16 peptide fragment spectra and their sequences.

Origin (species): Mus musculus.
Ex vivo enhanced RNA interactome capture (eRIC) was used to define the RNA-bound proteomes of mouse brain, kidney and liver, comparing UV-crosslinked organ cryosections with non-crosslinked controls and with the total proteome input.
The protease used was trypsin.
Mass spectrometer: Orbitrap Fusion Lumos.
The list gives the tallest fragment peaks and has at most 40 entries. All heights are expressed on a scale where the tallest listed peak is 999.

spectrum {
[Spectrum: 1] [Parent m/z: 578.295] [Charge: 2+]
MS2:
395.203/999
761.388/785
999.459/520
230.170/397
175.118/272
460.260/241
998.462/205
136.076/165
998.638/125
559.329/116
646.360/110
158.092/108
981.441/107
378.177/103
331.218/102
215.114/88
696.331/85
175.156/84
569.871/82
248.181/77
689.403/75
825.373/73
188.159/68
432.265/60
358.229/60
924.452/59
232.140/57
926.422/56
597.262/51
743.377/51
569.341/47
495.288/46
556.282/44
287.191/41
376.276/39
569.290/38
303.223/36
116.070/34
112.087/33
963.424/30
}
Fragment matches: 175.118 y1 +R, 232.140 y2 +G, 395.203 y3 +Y, 597.262 y5 +SD, 696.331 y6 +V, 825.373 y7 +E, 331.218 b1 +[TMT6plex]-T, 460.260 b2 +E, 559.329 b3 +V, 646.360 b4 +S, 761.388 b5 +D, 924.452 b6 +Y, 158.092 y1-NH3, 215.114 y2-NH3, 378.177 y3-NH3, 743.377 b5-H2O, 303.223 a1, 432.265 a2, 569.290 prec-H2O++, 112.087 R-NH3 immonium, 136.076 Y immonium, 230.170 intact tag
Hits:
1. [TMT6plex]-TEVSDYGR | very strong
Calculated monoisotopic mass: 1154.5771 Da; Protein's organism: Mus musculus; Stretches of unproven order: none

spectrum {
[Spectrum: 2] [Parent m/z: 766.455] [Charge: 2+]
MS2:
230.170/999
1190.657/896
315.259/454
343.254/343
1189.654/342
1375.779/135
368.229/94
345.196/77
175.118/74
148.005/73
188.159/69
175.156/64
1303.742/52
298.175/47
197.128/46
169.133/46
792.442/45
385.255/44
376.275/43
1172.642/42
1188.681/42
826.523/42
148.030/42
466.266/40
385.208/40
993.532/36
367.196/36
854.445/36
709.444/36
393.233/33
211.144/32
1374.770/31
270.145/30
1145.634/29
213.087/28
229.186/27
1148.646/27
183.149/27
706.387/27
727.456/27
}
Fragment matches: 175.118 y1 +R, 385.255 y3 +PL, 706.387 y6 +YSA, 993.532 y9 +TSV, 1189.654 y11 +PV, 343.254 b1 +[TMT6plex]-I, 727.456 b5, 826.523 b6 +V, 368.229 y3-NH3, 709.444 b5-H2O, 315.259 a1, 298.175 int PVT, 385.208 int PVTS, 230.170 intact tag
Hits:
1. [TMT6plex]-IPVTSVYSAPLR | very strong
Calculated monoisotopic mass: 1530.8973 Da; Protein's organism: Mus musculus; Stretches of unproven order: P2-V3, T4-S5, Y7-A9, P10-L11

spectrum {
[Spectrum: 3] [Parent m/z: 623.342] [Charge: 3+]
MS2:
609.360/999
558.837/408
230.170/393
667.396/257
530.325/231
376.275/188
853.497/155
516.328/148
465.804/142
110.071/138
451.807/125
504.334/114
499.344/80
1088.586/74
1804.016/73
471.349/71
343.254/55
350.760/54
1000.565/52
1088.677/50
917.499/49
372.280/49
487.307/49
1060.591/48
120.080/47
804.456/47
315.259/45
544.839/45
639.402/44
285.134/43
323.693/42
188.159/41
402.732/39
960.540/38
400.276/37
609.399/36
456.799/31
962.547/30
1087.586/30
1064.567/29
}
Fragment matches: 376.275 y1 +K[TMT6plex], 504.334 y2 +Q, 667.396 y3 +Y, 804.456 y4 +H, 402.732 y4++, 400.276 b2 +[TMT6plex]-GI, 499.344 b3 +V, 917.499 b7, 1064.567 b8 +F, 487.307 y2-NH3, 639.402 b5-CH4SO, 853.497 b7-CH4SO, 1000.565 b8-CH4SO, 372.280 a2, 471.349 a3, 110.071 H immonium, 120.080 F immonium, 230.170 intact tag
Hits:
1. [TMT6plex]-GIVM[Oxidation]GVDFHYQK[TMT6plex] | very strong
Calculated monoisotopic mass: 1867.0068 Da; Protein's organism: Mus musculus; Stretches of unproven order: G1-I2, M4-D7

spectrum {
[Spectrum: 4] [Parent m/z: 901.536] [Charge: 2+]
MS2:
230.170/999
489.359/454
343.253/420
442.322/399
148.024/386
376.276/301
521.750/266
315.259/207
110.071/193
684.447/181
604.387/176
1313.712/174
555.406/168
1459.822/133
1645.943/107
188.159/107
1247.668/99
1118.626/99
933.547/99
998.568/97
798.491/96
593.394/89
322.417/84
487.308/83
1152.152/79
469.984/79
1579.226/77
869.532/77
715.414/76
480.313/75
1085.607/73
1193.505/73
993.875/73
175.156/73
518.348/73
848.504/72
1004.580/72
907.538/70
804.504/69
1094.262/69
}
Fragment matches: 376.276 y1 +K[TMT6plex], 489.359 y2 +L, 604.387 y3 +D, 804.504 y5 +SI, 933.547 y6 +E, 1004.580 y7 +A, 1118.626 y8 +N, 1247.668 y9 +E, 1459.822 y11 +VI, 343.253 b1 +[TMT6plex]-I, 442.322 b2 +V, 555.406 b3 +I, 684.447 b4 +E, 798.491 b5 +N, 869.532 b6 +A, 998.568 b7 +E, 1085.607 b8 +S, 1313.712 b10 +ID, 315.259 a1, 230.170 intact tag
Hits:
1. [TMT6plex]-IVIENAESIDLK[TMT6plex] | very strong
Calculated monoisotopic mass: 1801.0603 Da; Protein's organism: Mus musculus; Stretches of unproven order: none

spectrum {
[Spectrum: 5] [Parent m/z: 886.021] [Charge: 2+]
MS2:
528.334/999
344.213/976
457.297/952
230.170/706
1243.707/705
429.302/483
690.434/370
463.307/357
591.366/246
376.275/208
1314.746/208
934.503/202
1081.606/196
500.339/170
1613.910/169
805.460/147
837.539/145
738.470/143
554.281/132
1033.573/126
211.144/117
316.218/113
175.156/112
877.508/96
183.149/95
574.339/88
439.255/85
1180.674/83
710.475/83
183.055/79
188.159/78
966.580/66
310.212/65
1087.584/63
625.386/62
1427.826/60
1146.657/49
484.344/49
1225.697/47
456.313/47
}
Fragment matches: 376.275 y1 +K[TMT6plex], 463.307 y2 +S, 591.366 y3 +Q, 690.434 y4 +V, 805.460 y5 +D, 934.503 y6 +E, 1033.573 y7 +V, 1146.657 y8 +L, 1243.707 y9 +P, 1314.746 y10 +A, 1427.826 y11 +L, 344.213 b1 +[TMT6plex]-N, 457.297 b2 +L, 528.334 b3 +A, 625.386 b4 +P, 738.470 b5 +L, 837.539 b6 +V, 966.580 b7 +E, 1081.606 b8 +D, 1180.674 b9 +V, 574.339 y3-NH3, 1225.697 y9-H2O, 316.218 a1, 429.302 a2, 500.339 a3, 710.475 a5, 877.508 prec-NH3++, 183.149 int PL-CO, 211.144 int PL, 310.212 int PLV, 439.255 int PLVE, 554.281 int PLVED, 230.170 intact tag
Hits:
1. [TMT6plex]-NLAPLVEDVQSK[TMT6plex] | very strong
Calculated monoisotopic mass: 1770.0293 Da; Protein's organism: Mus musculus; Stretches of unproven order: none

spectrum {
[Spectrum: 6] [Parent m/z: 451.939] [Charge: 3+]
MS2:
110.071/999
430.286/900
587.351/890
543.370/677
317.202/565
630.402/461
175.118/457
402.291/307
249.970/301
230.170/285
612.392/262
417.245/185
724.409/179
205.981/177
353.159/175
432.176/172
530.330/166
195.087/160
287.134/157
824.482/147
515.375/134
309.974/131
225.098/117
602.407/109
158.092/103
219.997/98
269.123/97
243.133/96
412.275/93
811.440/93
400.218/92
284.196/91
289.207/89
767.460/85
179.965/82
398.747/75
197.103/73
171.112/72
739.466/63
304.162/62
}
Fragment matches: 175.118 y1 +R, 304.162 y2 +E, 417.245 y3 +L, 530.330 y4 +L, 587.351 y5 +G, 724.409 y6 +H, 811.440 y7 +S, 317.202 b1 +[TMT6plex]-S, 430.286 b2 +L, 543.370 b3 +L, 630.402 b4 +S, 767.460 b5 +H, 824.482 b6 +G, 158.092 y1-NH3, 287.134 y2-NH3, 400.218 y3-NH3, 412.275 b2-H2O, 612.392 b4-H2O, 289.207 a1, 402.291 a2, 515.375 a3, 602.407 a4, 739.466 a5, 171.112 int GL, 195.087 int HG, 197.103 int SH-CO, 225.098 int SH, 243.133 int LE, 284.196 int GLL, 110.071 H immonium, 230.170 intact tag
Hits:
1. [TMT6plex]-SLLSHGLLER | very strong
Calculated monoisotopic mass: 1352.7979 Da; Protein's organism: Mus musculus; Stretches of unproven order: none

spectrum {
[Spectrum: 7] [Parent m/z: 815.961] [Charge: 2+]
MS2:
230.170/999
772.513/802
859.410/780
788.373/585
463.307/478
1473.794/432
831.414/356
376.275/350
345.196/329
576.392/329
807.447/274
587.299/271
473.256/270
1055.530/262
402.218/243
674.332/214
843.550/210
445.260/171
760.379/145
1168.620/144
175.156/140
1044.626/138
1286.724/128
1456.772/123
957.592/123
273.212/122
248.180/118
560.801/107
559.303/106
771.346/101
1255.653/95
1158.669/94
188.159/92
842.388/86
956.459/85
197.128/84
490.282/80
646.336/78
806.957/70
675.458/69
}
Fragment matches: 376.275 y1 +K[TMT6plex], 463.307 y2 +S, 576.392 y3 +L, 675.458 y4 +V, 772.513 y5 +P, 843.550 y6 +A, 957.592 y7 +N, 1044.626 y8 +S, 1158.669 y9 +N, 1286.724 y11 +GA, 345.196 b1 +[TMT6plex]-D, 402.218 b2 +G, 473.256 b3 +A, 587.299 b4 +N, 674.332 b5 +S, 788.373 b6 +N, 859.410 b7 +A, 956.459 b8 +P, 1055.530 b9 +V, 1168.620 b10 +L, 1255.653 b11 +S, 771.346 b6-NH3, 842.388 b7-NH3, 445.260 a3, 559.303 a4, 646.336 a5, 760.379 a6, 831.414 a7, 806.957 prec-H2O++, 807.447 prec-NH3++, 197.128 int PV, 230.170 intact tag
Hits:
1. [TMT6plex]-DGANSNAPVLSK[TMT6plex] | very strong
Calculated monoisotopic mass: 1629.9092 Da; Protein's organism: Mus musculus; Stretches of unproven order: none

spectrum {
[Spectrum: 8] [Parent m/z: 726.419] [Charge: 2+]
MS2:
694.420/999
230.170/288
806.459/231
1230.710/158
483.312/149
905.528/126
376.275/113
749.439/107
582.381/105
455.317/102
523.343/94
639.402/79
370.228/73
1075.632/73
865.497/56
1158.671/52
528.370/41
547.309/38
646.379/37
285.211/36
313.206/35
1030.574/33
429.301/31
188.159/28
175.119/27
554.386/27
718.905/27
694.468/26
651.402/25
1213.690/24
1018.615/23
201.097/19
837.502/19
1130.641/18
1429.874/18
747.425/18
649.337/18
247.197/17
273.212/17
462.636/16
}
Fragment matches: 376.275 y1 +K[TMT6plex], 523.343 y2 +F, 749.439 y4 +PE, 806.459 y5 +G, 905.528 y6 +V, 1018.615 y7 +I, 1075.632 y8 +G, 547.309 b3 +[TMT6plex]-M[Oxidation]GI, 646.379 b4 +V, 370.228 b2-CH4SO, 483.312 b3-CH4SO, 582.381 b4-CH4SO, 639.402 b5-CH4SO, 865.497 b7-CH4SO, 694.420 prec-CH4SO++, 230.170 intact tag
Hits:
1. [TMT6plex]-M[Oxidation]GIVGPEFK[TMT6plex] | very strong
Calculated monoisotopic mass: 1450.8260 Da; Protein's organism: Mus musculus; Stretches of unproven order: P6-E7

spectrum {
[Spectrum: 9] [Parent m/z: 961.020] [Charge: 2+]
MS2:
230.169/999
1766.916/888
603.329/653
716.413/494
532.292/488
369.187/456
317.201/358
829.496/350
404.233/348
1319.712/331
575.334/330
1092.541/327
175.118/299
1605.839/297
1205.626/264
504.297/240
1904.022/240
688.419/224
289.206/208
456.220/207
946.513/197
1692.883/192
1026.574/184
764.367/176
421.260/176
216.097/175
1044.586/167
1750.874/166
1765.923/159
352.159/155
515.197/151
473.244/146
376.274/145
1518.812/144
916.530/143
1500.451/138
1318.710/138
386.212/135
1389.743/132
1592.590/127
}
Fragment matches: 175.118 y1 +R, 386.212 y3 +PN, 473.244 y4 +S, 764.367 y6 +YQ, 1092.541 y9 +SQL, 1205.626 y10 +L, 1318.710 y11 +L, 1389.743 y12 +A, 317.201 b1 +[TMT6plex]-S, 404.233 b2 +S, 532.292 b3 +Q, 603.329 b4 +A, 716.413 b5 +L, 829.496 b6 +L, 916.530 b7 +S, 1044.586 b8 +Q, 369.187 y3-NH3, 456.220 y4-NH3, 1026.574 b8-H2O, 289.206 a1, 504.297 a3, 575.334 a4, 688.419 a5, 216.097 int SQ, 230.169 intact tag
Hits:
1. [TMT6plex]-SSQALLSQLYQSPNR | very strong
Calculated monoisotopic mass: 1920.0268 Da; Protein's organism: Mus musculus; Stretches of unproven order: Y10-Q11, P13-N14

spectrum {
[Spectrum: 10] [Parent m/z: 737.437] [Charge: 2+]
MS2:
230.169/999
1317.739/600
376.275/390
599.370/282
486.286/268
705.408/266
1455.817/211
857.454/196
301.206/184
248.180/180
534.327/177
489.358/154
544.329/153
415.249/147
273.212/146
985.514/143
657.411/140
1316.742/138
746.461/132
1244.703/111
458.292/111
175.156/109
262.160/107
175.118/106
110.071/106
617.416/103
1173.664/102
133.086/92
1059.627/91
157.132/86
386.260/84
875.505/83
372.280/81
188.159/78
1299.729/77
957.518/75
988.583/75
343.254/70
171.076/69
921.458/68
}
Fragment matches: 376.275 y1 +K[TMT6plex], 489.358 y2 +L, 617.416 y3 +Q, 746.461 y4 +E, 875.505 y5 +E, 988.583 y6 +L, 1059.627 y7 +A, 1173.664 y8 +N, 301.206 b1 +[TMT6plex]-A, 415.249 b2 +N, 486.286 b3 +A, 599.370 b4 +L, 857.454 b6 +EE, 985.514 b7 +Q, 273.212 a1, 458.292 a3, 957.518 a7, 230.169 intact tag
Hits:
1. [TMT6plex]-ANALEEQLK[TMT6plex] | very strong
Calculated monoisotopic mass: 1472.8604 Da; Protein's organism: Mus musculus; Stretches of unproven order: none

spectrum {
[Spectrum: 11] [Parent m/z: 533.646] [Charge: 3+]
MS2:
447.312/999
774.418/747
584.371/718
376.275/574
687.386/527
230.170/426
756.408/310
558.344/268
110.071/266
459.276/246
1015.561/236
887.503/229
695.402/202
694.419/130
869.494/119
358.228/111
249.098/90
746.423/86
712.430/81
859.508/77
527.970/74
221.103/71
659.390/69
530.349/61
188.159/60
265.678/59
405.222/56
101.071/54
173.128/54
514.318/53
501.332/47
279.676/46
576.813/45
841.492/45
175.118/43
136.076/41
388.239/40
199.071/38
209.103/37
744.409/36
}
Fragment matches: 376.275 y1 +K[TMT6plex], 447.312 y2 +A, 584.371 y3 +H, 712.430 y4 +Q, 358.228 b1 +[TMT6plex]-Q, 459.276 b2 +T, 558.344 b3 +V, 687.386 b4 +E, 774.418 b5 +S, 887.503 b6 +I, 1015.561 b7 +Q, 576.813 b8++ +H, 694.419 y4-H2O, 695.402 y4-NH3, 756.408 b5-H2O, 869.494 b6-H2O, 530.349 a3, 659.390 a4, 746.423 a5, 859.508 a6, 527.970 prec-NH3+++, 209.103 int HA, 101.071 Q immonium, 110.071 H immonium, 230.170 intact tag
Hits:
1. [TMT6plex]-QTVESIQHAK[TMT6plex] | very strong
Calculated monoisotopic mass: 1597.9194 Da; Protein's organism: Mus musculus; Stretches of unproven order: none

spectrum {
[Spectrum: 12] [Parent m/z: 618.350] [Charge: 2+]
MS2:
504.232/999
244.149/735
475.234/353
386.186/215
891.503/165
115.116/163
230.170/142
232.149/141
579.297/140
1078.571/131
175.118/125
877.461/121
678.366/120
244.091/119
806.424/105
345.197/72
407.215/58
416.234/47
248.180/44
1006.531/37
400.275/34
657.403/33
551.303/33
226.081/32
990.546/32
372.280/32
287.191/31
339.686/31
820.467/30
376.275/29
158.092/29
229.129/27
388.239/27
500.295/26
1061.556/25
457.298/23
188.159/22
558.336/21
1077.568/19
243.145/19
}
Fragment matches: 175.118 y1 +R, 558.336 y5, 657.403 y6 +V, 820.467 y7 +Y, 891.503 y8 +A, 345.197 b1 +[TMT6plex]-D, 416.234 b2 +A, 579.297 b3 +Y, 678.366 b4 +V, 806.424 b5 +Q, 877.461 b6 +A, 990.546 b7 +L, 158.092 y1-NH3, 229.129 y2-NH3, 388.239 a2, 551.303 a3, 230.170 intact tag
Hits:
1. [TMT6plex]-DAYVQALAR | very strong
Calculated monoisotopic mass: 1234.6873 Da; Stretches of unproven order: none

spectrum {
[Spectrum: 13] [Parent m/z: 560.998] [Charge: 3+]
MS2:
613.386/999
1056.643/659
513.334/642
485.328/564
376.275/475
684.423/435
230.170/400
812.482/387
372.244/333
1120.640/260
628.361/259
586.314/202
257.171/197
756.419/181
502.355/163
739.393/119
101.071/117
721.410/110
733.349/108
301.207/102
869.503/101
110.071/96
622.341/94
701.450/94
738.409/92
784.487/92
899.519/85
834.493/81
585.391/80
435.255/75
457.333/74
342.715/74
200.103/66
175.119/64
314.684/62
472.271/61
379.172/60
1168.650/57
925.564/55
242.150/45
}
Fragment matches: 376.275 y1 +K[TMT6plex], 513.334 y2 +H, 257.171 y2++, 628.361 y3 +D, 314.684 y3++, 756.419 y4 +Q, 869.503 y5 +L, 435.255 y5++, 301.207 b1 +[TMT6plex]-A, 372.244 b2 +A, 485.328 b3 +L, 613.386 b4 +Q, 684.423 b5 +A, 812.482 b6 +Q, 925.564 b7 +L, 1168.650 b9 +QD, 738.409 y4-H2O, 739.393 y4-NH3, 457.333 a3, 585.391 a4, 784.487 a6, 200.103 int QA, 242.150 int LQ, 101.071 Q immonium, 110.071 H immonium, 230.170 intact tag
Hits:
1. [TMT6plex]-AALQAQLQDHK[TMT6plex] | very strong
Calculated monoisotopic mass: 1679.9724 Da; Protein's organism: Mus musculus; Stretches of unproven order: none

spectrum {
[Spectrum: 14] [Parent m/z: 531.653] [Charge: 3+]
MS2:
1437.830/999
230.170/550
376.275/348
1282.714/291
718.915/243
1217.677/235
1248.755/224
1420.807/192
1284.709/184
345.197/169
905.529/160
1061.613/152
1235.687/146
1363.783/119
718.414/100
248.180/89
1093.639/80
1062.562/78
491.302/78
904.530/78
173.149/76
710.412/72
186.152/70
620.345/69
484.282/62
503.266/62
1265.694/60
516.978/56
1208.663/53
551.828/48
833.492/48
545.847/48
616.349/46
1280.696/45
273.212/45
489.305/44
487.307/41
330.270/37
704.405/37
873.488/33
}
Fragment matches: 376.275 y1 +K[TMT6plex], 491.302 y2 +D, 620.345 y3 +E, 489.305 y4++ +K[TMT6plex], 545.847 y5++ +L, 1248.755 y7 +GT, 345.197 b1 +[TMT6plex]-D, 503.266 b3 +GT, 616.349 b4 +L, 487.307 b5++ +K[TMT6plex], 551.828 b6++ +E, 1217.677 b7 +D, 230.170 intact tag
Hits:
1. [TMT6plex]-DGTLK[TMT6plex]EDK[TMT6plex] | very strong
Calculated monoisotopic mass: 1591.9390 Da; Protein's organism: Mus musculus; Stretches of unproven order: G2-T3

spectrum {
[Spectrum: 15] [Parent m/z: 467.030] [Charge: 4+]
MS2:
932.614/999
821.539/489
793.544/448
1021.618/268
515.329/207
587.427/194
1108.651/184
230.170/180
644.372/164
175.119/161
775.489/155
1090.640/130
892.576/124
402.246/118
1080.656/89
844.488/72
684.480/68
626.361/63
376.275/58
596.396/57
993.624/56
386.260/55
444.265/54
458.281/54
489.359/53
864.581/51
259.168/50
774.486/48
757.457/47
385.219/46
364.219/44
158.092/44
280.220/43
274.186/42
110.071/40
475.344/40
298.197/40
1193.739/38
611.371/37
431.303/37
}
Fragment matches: 175.119 y1 +R, 274.186 y2 +V, 402.246 y3 +Q, 515.329 y4 +L, 644.372 y5 +E, 757.457 y6 +L, 844.488 y7 +S, 587.427 b1 +[TMT6plex]-K[TMT6plex], 684.480 b2 +P, 821.539 b3 +H, 892.576 b4 +A, 298.197 b4+++, 1021.618 b5 +E, 1108.651 b6 +S, 611.371 b7++ +L, 158.092 y1-NH3, 385.219 y3-NH3, 626.361 y5-H2O, 1090.640 b6-H2O, 793.544 a3, 864.581 a4, 993.624 a5, 1080.656 a6, 110.071 H immonium, 230.170 intact tag
Hits:
1. [TMT6plex]-K[TMT6plex]PHAESLELQVR | very strong
Calculated monoisotopic mass: 1864.0936 Da; Protein's organism: Mus musculus; Stretches of unproven order: none

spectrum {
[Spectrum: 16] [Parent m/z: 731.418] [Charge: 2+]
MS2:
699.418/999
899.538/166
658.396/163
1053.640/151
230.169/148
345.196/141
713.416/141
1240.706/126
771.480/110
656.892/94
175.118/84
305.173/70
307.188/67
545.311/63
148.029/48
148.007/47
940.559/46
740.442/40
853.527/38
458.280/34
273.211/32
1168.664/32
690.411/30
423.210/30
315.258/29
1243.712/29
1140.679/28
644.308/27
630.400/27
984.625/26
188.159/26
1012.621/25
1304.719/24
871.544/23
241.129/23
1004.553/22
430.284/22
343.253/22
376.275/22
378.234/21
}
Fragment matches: 175.118 y1 +R, 1004.553 y8, 345.196 b1 +[TMT6plex]-D, 458.280 b2 +L, 545.311 b3 +S, 658.396 b4 +L, 771.480 b5 +L, 899.538 b6 +Q, 1012.621 b7 +I, 1140.679 b8 +Q, 740.442 y6-CH4SO, 853.527 y7-CH4SO, 940.559 y8-CH4SO, 1053.640 y9-CH4SO, 430.284 a2, 630.400 a4, 871.544 a6, 984.625 a7, 699.418 prec-CH4SO++, 230.169 intact tag
Hits:
1. [TMT6plex]-DLSLLQIQM[Oxidation]R | very strong
Calculated monoisotopic mass: 1460.8224 Da; Stretches of unproven order: none